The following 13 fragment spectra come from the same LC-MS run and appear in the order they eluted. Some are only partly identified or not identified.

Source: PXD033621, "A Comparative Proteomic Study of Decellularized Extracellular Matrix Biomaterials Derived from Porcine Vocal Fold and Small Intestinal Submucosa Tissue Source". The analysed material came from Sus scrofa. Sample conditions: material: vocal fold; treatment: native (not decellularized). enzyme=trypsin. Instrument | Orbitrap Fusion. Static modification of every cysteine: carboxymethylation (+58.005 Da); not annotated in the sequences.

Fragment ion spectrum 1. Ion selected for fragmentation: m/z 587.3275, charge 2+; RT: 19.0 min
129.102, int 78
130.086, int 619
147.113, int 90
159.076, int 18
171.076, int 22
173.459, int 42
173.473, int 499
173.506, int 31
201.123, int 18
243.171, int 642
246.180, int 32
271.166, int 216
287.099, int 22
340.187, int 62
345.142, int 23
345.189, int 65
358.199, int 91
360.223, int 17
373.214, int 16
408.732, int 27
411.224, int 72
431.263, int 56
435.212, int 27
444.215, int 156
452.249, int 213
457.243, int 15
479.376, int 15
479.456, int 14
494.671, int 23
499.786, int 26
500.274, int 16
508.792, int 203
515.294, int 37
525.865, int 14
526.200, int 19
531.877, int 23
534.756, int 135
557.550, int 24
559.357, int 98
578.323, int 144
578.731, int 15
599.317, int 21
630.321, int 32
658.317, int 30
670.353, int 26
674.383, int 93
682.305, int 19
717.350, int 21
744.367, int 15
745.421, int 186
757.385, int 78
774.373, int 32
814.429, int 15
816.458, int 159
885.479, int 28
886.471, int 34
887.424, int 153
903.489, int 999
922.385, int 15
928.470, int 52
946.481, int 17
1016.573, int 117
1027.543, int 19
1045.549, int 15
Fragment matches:
| m/z | ion |
|---|---|
| 129.102 | y1-H2O+ |
| 130.086 | y1-NH3+ |
| 147.113 | y1+ |
| 340.187 | b3-NH3+ |
| 360.223 | y4+ |
| 431.263 | y5+ |
| 559.357 | y6+ |
| 578.323 | p-H2O++ |
| 814.429 | b7+ |
| 928.470 | y9-H2O+ |
| 946.481 | y9+ |
| 1027.543 | b10+ |
| 1045.549 | y10+ |
Ranking:
* KVEEEKAGVGK (0.80)

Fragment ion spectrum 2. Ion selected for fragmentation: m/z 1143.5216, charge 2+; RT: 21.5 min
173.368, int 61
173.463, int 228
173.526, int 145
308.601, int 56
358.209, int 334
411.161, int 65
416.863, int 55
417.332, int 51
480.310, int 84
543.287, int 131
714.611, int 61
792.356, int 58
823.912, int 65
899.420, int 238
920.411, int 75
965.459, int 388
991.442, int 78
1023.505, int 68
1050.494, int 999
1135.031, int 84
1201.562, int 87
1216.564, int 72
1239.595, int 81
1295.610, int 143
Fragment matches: none
Ranking: no reliable match

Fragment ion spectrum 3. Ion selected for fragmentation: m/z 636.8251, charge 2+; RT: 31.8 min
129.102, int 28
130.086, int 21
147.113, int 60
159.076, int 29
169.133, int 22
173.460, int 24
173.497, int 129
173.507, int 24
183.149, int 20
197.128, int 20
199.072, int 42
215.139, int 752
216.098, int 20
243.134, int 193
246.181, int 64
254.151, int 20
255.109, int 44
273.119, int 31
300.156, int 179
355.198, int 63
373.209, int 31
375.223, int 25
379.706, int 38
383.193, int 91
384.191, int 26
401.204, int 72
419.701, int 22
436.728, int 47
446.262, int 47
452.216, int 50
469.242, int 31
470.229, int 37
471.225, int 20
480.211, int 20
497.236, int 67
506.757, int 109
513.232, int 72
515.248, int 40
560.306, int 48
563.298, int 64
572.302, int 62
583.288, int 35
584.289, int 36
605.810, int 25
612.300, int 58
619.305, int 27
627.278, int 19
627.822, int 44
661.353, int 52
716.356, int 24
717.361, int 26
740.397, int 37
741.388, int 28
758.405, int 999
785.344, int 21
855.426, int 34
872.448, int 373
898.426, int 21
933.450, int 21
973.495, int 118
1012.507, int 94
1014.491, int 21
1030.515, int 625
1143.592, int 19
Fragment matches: none
Ranking: unassigned

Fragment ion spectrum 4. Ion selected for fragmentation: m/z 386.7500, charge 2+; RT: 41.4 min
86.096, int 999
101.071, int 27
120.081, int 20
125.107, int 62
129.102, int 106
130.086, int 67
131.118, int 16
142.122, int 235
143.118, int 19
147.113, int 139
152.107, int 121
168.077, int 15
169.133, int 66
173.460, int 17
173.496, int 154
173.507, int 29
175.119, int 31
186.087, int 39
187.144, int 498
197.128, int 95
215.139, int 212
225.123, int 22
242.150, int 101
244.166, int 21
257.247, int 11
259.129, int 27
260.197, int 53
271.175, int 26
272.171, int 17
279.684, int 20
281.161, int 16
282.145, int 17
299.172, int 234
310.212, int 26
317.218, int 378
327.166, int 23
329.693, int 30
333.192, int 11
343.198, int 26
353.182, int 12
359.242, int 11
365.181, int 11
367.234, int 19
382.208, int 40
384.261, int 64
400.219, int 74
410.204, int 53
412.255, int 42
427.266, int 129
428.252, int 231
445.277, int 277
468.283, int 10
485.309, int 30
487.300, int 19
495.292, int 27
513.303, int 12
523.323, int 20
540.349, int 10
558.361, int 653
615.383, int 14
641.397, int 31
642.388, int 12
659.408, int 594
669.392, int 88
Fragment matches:
| m/z | ion |
|---|---|
| 86.096 | Imm-L/I |
| 101.071 | Imm-Q |
| 129.102 | y1-H2O+ |
| 130.086 | y1-NH3+ |
| 147.113 | y1+ |
| 186.087 | internal-QG |
| 187.144 | a2+ |
| 197.128 | b2-H2O+ |
| 215.139 | b2+ |
| 242.150 | internal-IQ |
| 260.197 | y2+ |
| 279.684 | y5++ |
| 299.172 | internal-IQG |
| 310.212 | b3-H2O+ |
| 317.218 | y3+ |
| 343.198 | internal-TIQ |
| 400.219 | internal-TIQG |
| 412.255 | internal-IQGL |
| 427.266 | y4-H2O+ |
| 428.252 | y4-NH3+ |
| 445.277 | y4+ |
| 485.309 | a5+ |
| 495.292 | b5-H2O+ |
| 513.303 | b5+ |
| 558.361 | y5+ |
| 641.397 | y6-H2O+ |
| 642.388 | y6-NH3+ |
| 659.408 | y6+ |
Ranking:
* LTIQGLK (0.95)

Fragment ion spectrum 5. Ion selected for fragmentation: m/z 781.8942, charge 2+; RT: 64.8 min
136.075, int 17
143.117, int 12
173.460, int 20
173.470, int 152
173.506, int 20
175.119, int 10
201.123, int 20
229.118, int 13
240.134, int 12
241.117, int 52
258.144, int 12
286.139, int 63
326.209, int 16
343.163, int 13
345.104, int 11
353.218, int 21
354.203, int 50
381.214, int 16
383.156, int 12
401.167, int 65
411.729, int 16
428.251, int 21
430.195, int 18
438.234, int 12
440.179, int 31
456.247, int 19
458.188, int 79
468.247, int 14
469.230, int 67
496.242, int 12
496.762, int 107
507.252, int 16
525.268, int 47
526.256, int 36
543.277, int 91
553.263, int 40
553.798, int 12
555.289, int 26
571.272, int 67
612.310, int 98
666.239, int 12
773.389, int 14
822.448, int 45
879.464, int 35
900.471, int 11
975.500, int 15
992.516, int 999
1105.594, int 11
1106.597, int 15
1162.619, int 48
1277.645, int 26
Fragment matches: none
Ranking: unassigned

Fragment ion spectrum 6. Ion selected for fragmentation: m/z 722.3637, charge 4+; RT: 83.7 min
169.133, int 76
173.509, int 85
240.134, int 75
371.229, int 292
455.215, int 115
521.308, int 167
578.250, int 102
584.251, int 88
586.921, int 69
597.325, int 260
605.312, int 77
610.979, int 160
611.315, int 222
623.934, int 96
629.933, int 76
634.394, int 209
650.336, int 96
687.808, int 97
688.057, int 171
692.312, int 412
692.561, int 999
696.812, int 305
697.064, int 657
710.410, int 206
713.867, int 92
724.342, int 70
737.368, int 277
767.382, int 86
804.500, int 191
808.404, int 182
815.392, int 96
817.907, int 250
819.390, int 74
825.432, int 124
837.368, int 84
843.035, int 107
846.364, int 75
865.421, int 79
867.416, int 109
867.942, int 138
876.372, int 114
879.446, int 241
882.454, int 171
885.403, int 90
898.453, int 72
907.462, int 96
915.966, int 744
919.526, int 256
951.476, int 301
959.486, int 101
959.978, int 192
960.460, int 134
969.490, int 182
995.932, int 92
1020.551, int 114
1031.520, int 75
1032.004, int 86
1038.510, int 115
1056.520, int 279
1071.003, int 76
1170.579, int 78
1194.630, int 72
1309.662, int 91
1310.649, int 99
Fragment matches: none
Ranking: no confident match

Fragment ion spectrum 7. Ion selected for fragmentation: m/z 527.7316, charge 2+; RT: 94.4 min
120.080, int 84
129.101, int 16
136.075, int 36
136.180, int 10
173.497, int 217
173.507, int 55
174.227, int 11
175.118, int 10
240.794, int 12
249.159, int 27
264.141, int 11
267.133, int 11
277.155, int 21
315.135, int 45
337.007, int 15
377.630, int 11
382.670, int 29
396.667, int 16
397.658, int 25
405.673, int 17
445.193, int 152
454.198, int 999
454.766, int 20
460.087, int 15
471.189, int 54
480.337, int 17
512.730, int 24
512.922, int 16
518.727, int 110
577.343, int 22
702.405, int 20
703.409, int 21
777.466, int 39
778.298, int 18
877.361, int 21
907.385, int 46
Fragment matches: none
Ranking: none found

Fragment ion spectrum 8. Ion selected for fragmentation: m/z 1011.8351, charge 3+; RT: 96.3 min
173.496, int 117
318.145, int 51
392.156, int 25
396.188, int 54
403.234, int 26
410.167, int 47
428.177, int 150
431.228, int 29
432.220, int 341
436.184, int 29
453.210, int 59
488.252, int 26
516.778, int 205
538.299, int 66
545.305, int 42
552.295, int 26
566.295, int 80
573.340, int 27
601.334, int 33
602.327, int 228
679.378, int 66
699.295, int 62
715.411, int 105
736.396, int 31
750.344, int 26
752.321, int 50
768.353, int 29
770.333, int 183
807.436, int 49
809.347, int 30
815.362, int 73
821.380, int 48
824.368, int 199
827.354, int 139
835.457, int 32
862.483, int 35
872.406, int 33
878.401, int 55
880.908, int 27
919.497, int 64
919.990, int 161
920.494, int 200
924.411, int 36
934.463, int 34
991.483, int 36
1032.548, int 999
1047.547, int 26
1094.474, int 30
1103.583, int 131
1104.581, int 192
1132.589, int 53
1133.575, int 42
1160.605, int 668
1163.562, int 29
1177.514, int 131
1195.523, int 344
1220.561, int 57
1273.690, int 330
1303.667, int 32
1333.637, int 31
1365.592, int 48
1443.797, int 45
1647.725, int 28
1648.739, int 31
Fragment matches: none
Ranking: none found

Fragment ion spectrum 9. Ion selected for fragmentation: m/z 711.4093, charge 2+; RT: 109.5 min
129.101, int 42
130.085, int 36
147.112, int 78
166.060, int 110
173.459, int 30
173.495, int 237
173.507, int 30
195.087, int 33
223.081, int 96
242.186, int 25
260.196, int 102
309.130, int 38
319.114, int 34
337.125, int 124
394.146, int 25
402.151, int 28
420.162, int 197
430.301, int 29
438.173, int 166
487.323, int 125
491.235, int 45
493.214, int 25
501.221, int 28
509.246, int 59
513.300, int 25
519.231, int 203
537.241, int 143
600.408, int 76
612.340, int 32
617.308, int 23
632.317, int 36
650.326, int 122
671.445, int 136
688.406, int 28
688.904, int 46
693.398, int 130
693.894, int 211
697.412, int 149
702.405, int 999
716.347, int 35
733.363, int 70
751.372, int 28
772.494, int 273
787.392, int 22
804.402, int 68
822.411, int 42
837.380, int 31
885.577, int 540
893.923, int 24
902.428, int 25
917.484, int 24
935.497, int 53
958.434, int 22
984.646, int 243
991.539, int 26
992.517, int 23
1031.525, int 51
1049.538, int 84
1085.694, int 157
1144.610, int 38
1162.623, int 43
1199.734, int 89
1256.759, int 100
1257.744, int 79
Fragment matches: none
Ranking: unidentified

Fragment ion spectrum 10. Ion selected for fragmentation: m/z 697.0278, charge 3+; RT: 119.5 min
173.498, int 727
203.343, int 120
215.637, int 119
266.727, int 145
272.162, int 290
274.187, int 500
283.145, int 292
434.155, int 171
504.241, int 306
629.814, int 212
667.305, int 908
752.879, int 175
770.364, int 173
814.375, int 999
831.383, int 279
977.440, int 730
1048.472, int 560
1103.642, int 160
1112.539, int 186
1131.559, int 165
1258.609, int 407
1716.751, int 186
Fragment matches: none
Ranking: no confident match
Some peaks fit a peptide that may have been co-isolated: SAILDSDEPLAYFYDDVR, charge 3, m/z 697.00; its peaks: b3+ 272.162, y2+ 274.187, y4+ 504.241, y5+ 667.305, y6+ 814.375, y7+ 977.440, y8+ 1048.472, y10+ 1258.609

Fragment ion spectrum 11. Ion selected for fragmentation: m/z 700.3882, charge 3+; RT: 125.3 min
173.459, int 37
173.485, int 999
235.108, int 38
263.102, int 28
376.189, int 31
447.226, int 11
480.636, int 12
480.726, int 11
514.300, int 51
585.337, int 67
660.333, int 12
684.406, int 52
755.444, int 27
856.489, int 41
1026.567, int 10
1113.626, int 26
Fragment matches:
| m/z | ion |
|---|---|
| 684.406 | y6+ |
| 755.444 | y7+ |
| 856.489 | y8+ |
Ranking:
* QFPNTSLIGLTATATSHVLK (0.60)

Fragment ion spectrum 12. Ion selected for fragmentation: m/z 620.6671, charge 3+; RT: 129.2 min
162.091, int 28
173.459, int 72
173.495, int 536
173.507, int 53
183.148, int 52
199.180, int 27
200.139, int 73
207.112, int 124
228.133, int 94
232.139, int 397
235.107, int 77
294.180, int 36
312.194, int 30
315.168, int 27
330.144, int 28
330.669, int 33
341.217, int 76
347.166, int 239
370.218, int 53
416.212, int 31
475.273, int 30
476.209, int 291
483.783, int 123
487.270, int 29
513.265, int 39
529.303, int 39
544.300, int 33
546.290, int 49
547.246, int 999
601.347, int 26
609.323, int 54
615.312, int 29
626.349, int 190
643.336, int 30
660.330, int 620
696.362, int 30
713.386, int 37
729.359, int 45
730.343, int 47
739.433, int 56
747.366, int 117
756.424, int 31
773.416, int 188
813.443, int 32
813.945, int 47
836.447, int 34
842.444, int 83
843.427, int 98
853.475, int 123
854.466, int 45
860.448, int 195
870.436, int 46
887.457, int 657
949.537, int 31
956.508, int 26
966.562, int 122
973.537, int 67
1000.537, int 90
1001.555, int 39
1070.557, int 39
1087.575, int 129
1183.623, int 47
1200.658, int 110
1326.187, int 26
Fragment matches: none
Ranking: unknown

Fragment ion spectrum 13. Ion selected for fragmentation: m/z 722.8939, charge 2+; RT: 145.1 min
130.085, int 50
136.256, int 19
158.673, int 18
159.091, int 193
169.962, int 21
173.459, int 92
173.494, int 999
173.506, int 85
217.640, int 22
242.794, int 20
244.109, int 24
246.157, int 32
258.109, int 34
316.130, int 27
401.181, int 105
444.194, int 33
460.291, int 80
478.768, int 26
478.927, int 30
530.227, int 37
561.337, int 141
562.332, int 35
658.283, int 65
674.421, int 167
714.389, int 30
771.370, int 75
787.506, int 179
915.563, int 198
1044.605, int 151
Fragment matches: none
Ranking: unassigned